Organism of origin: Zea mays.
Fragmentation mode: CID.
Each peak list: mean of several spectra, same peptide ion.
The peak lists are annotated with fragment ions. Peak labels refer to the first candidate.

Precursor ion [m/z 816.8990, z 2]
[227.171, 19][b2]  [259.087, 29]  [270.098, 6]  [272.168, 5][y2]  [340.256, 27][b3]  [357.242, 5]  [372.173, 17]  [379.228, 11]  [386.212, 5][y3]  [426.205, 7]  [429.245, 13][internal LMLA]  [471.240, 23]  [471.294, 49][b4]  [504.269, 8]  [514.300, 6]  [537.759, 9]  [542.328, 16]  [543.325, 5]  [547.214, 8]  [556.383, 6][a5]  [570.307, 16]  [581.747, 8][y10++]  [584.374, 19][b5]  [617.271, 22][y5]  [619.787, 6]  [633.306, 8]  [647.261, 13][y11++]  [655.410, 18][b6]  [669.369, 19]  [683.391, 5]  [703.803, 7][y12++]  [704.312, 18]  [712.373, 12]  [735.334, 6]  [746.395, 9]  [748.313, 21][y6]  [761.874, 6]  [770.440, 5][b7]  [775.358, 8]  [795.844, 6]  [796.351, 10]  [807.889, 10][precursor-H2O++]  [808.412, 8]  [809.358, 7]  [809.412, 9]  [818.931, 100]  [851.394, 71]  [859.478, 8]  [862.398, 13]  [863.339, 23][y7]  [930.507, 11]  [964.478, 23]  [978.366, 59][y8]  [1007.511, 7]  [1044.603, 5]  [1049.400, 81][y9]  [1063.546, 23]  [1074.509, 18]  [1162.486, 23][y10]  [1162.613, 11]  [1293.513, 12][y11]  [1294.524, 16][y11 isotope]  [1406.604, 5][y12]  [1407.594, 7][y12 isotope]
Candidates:
1) IILMLADDMAC(cam)NPR (near certain, 99%)
Chemical formula: C68H117N19O21S3
Share of listed intensity explained: 44%
Bonds covered: 10 of 13
Order not fixed by the main ion series: A10-C11, P13-R14